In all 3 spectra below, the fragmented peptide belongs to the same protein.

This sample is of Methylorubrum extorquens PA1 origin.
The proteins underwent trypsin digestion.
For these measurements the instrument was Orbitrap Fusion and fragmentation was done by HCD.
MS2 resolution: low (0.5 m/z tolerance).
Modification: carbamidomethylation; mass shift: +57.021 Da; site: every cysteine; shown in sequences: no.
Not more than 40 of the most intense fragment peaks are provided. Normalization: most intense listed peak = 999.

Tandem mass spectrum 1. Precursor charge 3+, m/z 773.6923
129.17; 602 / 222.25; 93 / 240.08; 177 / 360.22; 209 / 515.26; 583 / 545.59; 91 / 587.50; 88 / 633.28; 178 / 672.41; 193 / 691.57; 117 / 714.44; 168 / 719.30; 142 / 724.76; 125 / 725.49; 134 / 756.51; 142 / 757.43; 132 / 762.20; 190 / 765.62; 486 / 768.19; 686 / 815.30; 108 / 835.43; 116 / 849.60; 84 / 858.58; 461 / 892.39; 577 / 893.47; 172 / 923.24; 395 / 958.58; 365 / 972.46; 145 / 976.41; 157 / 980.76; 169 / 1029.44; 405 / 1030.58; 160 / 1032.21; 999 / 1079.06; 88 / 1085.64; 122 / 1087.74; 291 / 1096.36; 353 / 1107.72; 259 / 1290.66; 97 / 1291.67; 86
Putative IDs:
#1 KQFAESVGENTVHGSDSADNAR (99%)
Labelled peaks: 1032.21 is y20++ | 129.17 is b2++ | 515.26 is y10++ | 892.39 is y9+ | 765.62 is y15++ | 858.58 is y17++ | 1029.44 is y10+ | 923.24 is y18++ or b18++ | 958.58 is y19++ | 1096.36 is y21++ | 360.22 is y3+ | 672.41 is y13++ | 633.28 is y6+ | 240.08 is b2-NH3+ | 893.47 is y9+ iso1 | 980.76 is b19++ | 714.44 is b13++ | 1030.58 is y10+ iso1 | 976.41 is b9+ | 756.51 is y15-H2O++ | 835.43 is y8+ | 815.30 is y16++ | 1290.66 is b12+ | 587.50 is b11-H2O++ | 1291.67 is b12+ iso1 | 849.60 is y17-H2O++

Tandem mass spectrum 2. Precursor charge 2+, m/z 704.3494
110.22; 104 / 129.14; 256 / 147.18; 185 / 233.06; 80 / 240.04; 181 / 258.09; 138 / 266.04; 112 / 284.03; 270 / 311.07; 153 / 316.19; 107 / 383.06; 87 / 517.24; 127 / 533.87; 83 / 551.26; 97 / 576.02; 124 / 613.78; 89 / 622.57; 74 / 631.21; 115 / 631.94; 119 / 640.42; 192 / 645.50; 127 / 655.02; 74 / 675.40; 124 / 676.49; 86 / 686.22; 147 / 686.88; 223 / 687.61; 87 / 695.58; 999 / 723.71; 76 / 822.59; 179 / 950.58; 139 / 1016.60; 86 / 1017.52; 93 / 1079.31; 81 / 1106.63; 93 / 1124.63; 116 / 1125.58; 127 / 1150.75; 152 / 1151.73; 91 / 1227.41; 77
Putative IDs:
#1 EQAEKFYEVHK (99%)
Labelled peaks: 695.58 is precursor-H2O++ | 284.03 is y2+ | 129.14 is y1-H2O+ | 147.18 is y1+ | 240.04 is b2-H2O+ | 822.59 is y6+ | 311.07 is b3-H2O+ | 1150.75 is y9+ | 950.58 is y7+ | 258.09 is b2+ | 675.40 is y5+ | 576.02 is y9++ | 1124.63 is b9+ | 110.22 is immonium H | 1106.63 is b9-H2O+ | 1151.73 is y9+ iso1 | 383.06 is y3+ | 622.57 is b10-H2O++

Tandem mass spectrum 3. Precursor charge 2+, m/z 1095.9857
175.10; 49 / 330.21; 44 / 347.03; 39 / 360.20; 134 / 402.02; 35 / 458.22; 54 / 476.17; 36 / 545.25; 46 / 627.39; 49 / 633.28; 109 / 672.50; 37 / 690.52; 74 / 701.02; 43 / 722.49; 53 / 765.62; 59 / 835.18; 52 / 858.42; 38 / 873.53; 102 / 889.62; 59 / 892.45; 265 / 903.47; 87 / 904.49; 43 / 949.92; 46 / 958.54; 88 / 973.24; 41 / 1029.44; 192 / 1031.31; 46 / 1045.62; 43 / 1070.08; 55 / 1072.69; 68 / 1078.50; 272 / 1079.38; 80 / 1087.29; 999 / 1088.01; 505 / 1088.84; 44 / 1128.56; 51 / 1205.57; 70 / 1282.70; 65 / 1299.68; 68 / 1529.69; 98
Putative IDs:
#1 QFAESVGENTVHGSDSADNAR (99%)
Labelled peaks: 1087.29 is precursor-H2O++ | 892.45 is y9+ | 1029.44 is y10+ | 360.20 is y3+ | 633.28 is y6+ | 1529.69 is y15+ | 958.54 is y19++ | 1299.68 is b12+ | 1282.70 is b12-NH3+ | 765.62 is y15++ | 722.49 is b14++ | 1128.56 is y11+ | 175.10 is y1+ | 545.25 is b5-H2O+ | 330.21 is b3-NH3+ | 347.03 is b3+ | 858.42 is y17++ | 672.50 is y13++ | 476.17 is b4+

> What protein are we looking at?
Nucleoside diphosphate kinase (ndk, A9W4A4).

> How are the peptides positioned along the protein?
EQAEKFYEVHK (45-55), KQFAESVGENTVHGSDSADNAR (105-126), QFAESVGENTVHGSDSADNAR (106-126).

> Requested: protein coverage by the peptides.
33 out of 140 residues (24%).